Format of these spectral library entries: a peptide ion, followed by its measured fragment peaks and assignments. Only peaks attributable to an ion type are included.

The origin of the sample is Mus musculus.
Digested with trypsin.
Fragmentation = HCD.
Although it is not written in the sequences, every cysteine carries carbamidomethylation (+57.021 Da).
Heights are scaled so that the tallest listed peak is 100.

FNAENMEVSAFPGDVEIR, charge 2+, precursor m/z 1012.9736
  175.119|17 <y1>
  186.088|5 <int NA>
  201.123|7 <int EV-CO>
  229.118|3 <int EV>
  234.121|3 <a2>
  244.092|6 <int EN>
  262.118|21 <b2>
  270.107|4 <int PGD>
  288.202|14 <y2>
  315.129|8 <int NAE>
  316.127|4 <b3-NH3>
  333.154|13 <b3>
  375.131|5 <int ENM>
  417.176|5 <int FPGD>
  417.242|9 <y3>
  462.195|8 <b4>
  474.203|3 <int NMEV>
  498.217|3 <int PGDVE>
  516.316|19 <y4>
  559.214|13 <b5-NH3>
  576.234|5 <b5>
  688.352|4 <y6>
  690.248|8 <b6-NH3>
  707.274|6 <b6>
  768.376|6 <y7-NH3>
  785.414|100 <y7>
  819.295|6 <b7-NH3>
  836.321|4 <b7>
  915.448|3 <y8-NH3>
  932.480|36 <y8>
  935.398|5 <b8>
  1003.521|28 <y9>
  1090.552|89 <y10>
  1189.620|43 <y11>
  1300.643|5 <y12-H2O>
  1318.662|33 <y12>
  1449.698|14 <y13>
  1563.746|15 <y14>
Certainty: confident